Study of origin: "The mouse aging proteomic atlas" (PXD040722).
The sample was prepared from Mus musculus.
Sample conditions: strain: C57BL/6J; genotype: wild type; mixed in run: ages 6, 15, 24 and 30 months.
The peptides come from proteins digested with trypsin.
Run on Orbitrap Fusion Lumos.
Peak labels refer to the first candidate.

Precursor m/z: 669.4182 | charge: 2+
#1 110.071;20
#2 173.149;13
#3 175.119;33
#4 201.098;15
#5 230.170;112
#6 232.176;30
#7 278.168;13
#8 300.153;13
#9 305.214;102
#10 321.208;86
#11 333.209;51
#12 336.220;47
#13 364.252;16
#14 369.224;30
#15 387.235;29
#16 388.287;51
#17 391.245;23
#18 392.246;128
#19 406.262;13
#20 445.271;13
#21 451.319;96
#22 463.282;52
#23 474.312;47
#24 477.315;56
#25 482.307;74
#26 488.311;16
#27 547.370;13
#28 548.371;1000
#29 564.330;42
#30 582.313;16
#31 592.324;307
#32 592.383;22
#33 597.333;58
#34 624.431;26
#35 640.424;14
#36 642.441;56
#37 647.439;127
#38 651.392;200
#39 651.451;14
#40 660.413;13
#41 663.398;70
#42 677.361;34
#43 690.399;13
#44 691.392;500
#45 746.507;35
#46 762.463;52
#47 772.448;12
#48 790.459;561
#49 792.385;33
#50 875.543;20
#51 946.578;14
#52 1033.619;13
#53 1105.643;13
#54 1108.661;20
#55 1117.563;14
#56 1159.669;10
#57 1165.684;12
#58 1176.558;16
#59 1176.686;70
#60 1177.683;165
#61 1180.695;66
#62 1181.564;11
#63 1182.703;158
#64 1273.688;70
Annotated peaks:
548.37	y2
790.46	b5
691.39	b4
592.32	b3
392.25	b1
647.44	y3
305.21	cleaved tag
451.32	y1
663.40	a4
762.46	a5
463.28	b2
564.33	a3
746.51	y4
875.54	y5
364.25	a1
946.58	y6
445.27	b2-H2O
300.15	internal AEV
660.41	precursor-H2O 2+
772.45	b5-H2O
Peptide call: [+304.2071]-SAEVVPK[+304.2071] (prob. 0.99)
Mods: a TMTpro tag on the N-terminus and a TMTpro tag on K7 | Elemental formula: C48[13C]14H106N10[15N]4O17 | Mass error: +0.5 ppm | Bonds covered: 6 of 6 | Protein match: Histone-lysine N-methyltransferase NSD3 (Nsd3, Q6P2L6) | Residues: 590-596 | Neutral mass: 1336.822 Da | Stretches of unproven order: none